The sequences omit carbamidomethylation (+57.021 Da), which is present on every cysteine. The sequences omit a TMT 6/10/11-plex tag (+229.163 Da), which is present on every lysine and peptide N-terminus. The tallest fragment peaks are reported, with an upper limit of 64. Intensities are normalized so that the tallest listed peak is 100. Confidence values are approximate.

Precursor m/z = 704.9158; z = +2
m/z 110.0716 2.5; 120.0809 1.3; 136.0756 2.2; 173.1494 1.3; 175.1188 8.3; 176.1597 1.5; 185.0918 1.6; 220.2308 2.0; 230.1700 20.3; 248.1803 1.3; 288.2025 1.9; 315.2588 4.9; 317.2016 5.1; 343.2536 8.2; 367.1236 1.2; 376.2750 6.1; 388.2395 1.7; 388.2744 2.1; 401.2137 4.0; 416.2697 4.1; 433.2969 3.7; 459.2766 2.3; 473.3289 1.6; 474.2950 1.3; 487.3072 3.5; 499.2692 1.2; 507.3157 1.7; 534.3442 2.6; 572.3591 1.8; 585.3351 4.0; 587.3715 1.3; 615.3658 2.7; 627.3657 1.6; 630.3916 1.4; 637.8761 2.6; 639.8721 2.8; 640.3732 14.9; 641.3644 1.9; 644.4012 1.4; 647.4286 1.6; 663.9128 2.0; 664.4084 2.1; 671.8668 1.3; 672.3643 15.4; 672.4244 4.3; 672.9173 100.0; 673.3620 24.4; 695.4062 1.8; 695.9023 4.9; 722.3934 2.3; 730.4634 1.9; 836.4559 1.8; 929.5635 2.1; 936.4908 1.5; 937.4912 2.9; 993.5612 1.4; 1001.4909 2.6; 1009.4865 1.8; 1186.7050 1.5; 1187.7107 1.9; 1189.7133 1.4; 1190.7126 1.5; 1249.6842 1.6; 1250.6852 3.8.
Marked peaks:
* 230.1700 = whole tag
* 317.2016 = b_1
* 376.2750 = y_1
* 388.2744 = a_2
* 416.2697 = b_2
* 433.2969 = y_2
* 487.3072 = b_3
* 534.3442 = y_3
* 587.3715 = a_4
* 615.3658 = b_4
* 647.4286 = y_4
* 672.9173 = p-CH4SO++
* 695.9023 = p-H2O++
* 730.4634 = y_5-CH4SO
* 929.5635 = y_7-CH4SO
* 993.5612 = y_7
Proposed peptide: SVAQM(ox)LTGK
Match probability: 90%
Elemental formula: C55[13C]8H111N13[15N]2O18S; Theoretical neutral mass: 1407.8161 Da; Explained intensity: 50%; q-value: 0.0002; Source protein: Aconitate hydratase A (E8L03_09675, A0ABX6NHU3); Organism: Oceanidesulfovibrio marinus; Order not shown by the fragments: none

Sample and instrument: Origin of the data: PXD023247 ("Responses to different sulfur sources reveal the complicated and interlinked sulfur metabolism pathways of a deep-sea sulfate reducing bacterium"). Taxon: Oceanidesulfovibrio marinus. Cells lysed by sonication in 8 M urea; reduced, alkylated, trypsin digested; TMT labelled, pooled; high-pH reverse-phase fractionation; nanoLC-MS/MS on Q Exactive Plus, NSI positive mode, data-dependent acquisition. Sample details: run type: fraction series; strain: CS1; material: cells. The digest was prepared with trypsin. The spectra come from Q Exactive Plus, and fragmentation was by HCD.